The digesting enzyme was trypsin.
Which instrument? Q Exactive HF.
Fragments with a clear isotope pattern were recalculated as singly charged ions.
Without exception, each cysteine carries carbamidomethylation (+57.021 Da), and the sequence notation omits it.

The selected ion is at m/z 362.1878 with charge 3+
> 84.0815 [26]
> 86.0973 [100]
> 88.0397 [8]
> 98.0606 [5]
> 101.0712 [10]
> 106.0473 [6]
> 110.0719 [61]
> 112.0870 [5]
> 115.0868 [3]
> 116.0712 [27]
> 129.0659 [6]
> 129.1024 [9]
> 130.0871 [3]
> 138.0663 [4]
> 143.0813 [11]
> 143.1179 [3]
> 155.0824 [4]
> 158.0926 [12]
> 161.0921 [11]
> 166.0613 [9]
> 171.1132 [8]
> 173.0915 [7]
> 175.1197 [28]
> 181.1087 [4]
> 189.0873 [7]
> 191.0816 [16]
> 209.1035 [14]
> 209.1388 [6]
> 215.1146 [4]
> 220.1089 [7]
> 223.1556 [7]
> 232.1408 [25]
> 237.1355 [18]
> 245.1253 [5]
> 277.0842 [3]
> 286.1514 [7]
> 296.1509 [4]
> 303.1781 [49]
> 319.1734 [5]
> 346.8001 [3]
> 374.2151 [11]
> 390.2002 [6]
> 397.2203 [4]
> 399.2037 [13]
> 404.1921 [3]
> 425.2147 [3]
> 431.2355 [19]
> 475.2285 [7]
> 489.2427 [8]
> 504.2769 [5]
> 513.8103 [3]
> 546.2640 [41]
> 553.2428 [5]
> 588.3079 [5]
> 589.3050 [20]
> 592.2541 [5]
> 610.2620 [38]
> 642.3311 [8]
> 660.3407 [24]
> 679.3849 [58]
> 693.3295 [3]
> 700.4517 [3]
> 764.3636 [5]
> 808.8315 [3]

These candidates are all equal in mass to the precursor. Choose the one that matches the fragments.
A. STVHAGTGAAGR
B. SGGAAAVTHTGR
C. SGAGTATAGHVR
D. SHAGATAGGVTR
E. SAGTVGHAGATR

The answer is A. b and y ions matched to peaks: 10 for A, 3 for B, 1 for C, 1 for D and 1 for E.

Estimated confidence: 99%
Identified fragments: 110.07 = imm. H | 112.09 = imm. R-NH3 | 158.09 = y_1-NH3+ | 161.09 = a_2+ | 175.12 = y_1+ | 189.09 = b_2+ | 215.11 = y_2-NH3+ | 232.14 = y_2+ | 286.15 = y_3-NH3+ | 303.18 = y_3+ | 374.22 = y_4+ | 390.20 = y_9-H2O++ | 397.22 = a_4+ | 399.20 = y_9++ | 425.21 = b_4+ | 431.24 = y_5+ | 589.31 = y_7+ | 642.33 = y_8-H2O+ | 660.34 = y_8+ | 693.33 = b_8-H2O+ | 764.36 = b_9-H2O+